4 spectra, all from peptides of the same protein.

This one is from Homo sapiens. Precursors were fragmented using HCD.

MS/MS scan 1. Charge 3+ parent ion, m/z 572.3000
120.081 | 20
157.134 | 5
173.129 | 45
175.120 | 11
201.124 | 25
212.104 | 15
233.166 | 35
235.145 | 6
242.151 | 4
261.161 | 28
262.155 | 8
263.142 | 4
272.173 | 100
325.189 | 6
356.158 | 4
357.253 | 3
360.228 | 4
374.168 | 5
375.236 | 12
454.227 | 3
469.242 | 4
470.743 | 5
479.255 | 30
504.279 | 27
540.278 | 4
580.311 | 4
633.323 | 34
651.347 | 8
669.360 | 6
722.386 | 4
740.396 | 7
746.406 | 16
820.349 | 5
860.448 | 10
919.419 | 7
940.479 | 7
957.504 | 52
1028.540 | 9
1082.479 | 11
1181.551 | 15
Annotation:
mz,ion
957.504,y8
173.129,a2
633.323,y5
479.255,y8^2+
504.279,y4
201.124,b2
746.406,y6
212.104,internal PN
375.236,y3
175.120,y1
860.448,y7
1028.540,y9
262.155,y2
740.396,b9-H2O
940.479,y8-NH3
669.360,b8-H2O
325.189,internal PNL
470.743,y8-NH3^2+
242.151,internal ALG
First choice: SIALGSSAAPNLEELSR
Posterior probability: 0.90

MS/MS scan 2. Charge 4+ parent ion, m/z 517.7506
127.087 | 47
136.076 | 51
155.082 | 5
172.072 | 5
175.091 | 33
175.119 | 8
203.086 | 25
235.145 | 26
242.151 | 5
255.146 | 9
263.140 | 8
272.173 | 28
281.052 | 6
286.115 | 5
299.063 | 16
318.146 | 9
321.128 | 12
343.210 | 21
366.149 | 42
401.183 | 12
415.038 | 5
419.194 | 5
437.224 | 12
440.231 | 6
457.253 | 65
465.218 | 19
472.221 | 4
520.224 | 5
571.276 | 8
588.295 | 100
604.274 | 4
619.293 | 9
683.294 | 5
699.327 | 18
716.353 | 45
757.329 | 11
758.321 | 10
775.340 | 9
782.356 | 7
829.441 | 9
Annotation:
mz,ion
588.295,y5
457.253,y4
136.076,imm(Y)
127.087,internal PG-CO
716.353,y6
366.149,b3
175.091,a2
272.173,y2
235.145,internal YV-CO
203.086,b2
343.210,y3
465.218,b4
699.327,y6-NH3
437.224,a4
619.293,b6
255.146,y2-NH3
829.441,y7
318.146,internal PGY
263.140,internal YV
175.119,y1
782.356,b7
440.231,y4-NH3
172.072,internal NG
155.082,internal PG
286.115,internal NGN
419.194,internal PGYT
242.151,internal IQ
604.274,internal PGYTAN
First choice: AMYVPGYTANGNIQMNAPR
Posterior probability: 0.99

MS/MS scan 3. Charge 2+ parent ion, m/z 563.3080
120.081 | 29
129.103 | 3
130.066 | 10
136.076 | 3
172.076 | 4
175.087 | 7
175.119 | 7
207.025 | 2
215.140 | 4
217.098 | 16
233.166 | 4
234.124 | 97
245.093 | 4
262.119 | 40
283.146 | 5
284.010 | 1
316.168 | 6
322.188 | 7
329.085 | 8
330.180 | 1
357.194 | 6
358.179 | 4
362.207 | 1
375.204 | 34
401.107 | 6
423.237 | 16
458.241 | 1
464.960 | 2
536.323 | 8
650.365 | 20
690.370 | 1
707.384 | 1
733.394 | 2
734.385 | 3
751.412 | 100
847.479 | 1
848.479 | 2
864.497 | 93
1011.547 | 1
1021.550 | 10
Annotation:
mz,ion
751.412,y6
234.124,a2
864.497,y7
262.119,b2
375.204,b3
120.081,imm(F)
650.365,y5
423.237,y3
536.323,y4
175.119,y1
322.188,y2
357.194,b3-H2O
358.179,b3-NH3
215.140,internal IT
245.093,b2-NH3
734.385,y6-NH3
458.241,b4-H2O
362.207,internal FIT
First choice: NFITNLTFR
Posterior probability: 0.99

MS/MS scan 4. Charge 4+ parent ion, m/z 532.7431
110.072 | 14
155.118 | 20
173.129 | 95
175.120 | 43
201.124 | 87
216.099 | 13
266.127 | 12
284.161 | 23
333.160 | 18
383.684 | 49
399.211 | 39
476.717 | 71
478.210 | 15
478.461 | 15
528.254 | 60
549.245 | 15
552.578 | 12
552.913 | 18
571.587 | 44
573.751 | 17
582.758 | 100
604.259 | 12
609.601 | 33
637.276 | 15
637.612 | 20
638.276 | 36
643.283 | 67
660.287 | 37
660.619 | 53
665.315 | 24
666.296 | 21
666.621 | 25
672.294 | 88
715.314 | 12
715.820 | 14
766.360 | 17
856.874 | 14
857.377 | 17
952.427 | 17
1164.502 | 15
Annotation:
mz,ion
582.758,y10^2+
173.129,a2
672.294,y18^3+
201.124,b2
476.717,y8^2+
643.283,y17^3+
528.254,y4
383.684,y6^2+
571.587,y15^3+
175.120,y1
399.211,y3
638.276,y11-NH3^2+
609.601,y16^3+
665.315,y5
284.161,b3-H2O
552.913,y14^3+ isotope
333.160,y5^2+
857.377,y15^2+ isotope
573.751,y10-H2O^2+
766.360,y6
952.427,y8
1164.502,y10
110.072,imm(H)
715.820,y12^2+ isotope
856.874,y15^2+
216.099,internal TN
552.578,y14^3+
266.127,internal HQ
715.314,y12^2+
First choice: ISTNGPEHQPN[Deamidated]GETHESHR
Posterior probability: 0.99

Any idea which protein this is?
Calcium-activated chloride channel regulator 2 (CLCA2, Q9UQC9).

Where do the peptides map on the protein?
SIALGSSAAPNLEELSR (442-458), NFITNLTFR (552-560), AMYVPGYTANGNIQMNAPR (709-727), ISTNGPEHQPNGETHESHR (843-861).

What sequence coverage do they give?
Of the 943 residues in the protein, the peptides cover 64, or 7%.